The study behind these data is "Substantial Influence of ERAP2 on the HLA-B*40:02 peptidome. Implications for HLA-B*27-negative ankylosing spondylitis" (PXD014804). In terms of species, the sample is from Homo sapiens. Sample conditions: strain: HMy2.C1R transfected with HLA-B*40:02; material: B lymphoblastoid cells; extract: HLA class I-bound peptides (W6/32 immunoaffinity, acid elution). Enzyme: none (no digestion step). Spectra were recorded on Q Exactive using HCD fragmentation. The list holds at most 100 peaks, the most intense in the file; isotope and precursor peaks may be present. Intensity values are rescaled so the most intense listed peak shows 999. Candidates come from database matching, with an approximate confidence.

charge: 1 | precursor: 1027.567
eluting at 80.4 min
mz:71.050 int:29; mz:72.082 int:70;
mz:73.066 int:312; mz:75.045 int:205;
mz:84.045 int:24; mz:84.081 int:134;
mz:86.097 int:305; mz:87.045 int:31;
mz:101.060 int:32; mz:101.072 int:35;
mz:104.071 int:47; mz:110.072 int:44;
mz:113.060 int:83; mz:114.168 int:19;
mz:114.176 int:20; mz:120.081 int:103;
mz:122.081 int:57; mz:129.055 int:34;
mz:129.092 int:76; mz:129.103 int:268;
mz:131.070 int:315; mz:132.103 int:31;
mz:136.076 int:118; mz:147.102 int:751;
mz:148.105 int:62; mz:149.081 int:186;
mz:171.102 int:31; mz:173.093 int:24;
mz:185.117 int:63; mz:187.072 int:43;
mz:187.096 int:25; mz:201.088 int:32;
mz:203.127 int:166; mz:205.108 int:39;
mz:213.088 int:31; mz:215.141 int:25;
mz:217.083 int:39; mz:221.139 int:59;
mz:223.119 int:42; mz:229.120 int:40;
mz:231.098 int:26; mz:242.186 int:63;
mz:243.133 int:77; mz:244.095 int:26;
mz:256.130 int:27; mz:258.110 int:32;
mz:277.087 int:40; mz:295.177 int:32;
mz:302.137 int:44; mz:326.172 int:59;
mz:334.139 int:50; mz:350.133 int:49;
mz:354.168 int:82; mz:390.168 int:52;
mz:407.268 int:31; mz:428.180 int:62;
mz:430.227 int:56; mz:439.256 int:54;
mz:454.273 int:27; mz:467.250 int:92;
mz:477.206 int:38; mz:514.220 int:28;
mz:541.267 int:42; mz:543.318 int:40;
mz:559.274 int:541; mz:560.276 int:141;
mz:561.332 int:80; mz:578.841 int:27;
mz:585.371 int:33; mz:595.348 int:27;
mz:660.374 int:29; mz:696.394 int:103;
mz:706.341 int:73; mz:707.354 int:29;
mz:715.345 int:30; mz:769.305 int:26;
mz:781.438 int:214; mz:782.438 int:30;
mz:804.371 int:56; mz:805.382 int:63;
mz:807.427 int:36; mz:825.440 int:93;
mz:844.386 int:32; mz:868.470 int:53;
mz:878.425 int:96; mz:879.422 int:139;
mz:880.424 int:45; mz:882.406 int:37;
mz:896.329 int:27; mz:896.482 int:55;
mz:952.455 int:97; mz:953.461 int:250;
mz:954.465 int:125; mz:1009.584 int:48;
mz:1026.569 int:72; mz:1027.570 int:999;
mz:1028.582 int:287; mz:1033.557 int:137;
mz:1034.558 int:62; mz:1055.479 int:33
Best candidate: (pyro)-QELLKTEAL
Confidence in the match: 0.90
Could also be: nothing close
Modifications: cyclisation to pyroglutamate on the N-terminus | Elemental formula: C46H78N10O16 | Share of listed intensity explained: 27% | Bond coverage: 6 of 8 | Protein match: Death-associated protein kinase 3 (DAPK3, O43293) | Residues: 383-391 | Protein's organism: Homo sapiens | Measured neutral mass: 1026.560 Da | Order taken from the database: Q1-L3
Annotated peaks: 1027.570 (parent) | 86.097 (immonium L/I) | 1028.582 (parent M+1) | 84.081 (immonium K-NH3) | 696.394 (b6) | 825.440 (b7) | 467.250 (b4) | 354.168 (b3) | 561.332 (y5) | 326.172 (a3) | 896.482 (b8) | 439.256 (a4) | 543.318 (y5-H2O) | 807.427 (b7-H2O) | 101.072 (immonium Q) | 132.103 (y1) | 213.088 (a2) | 595.348 (b5) | 84.045 (a1)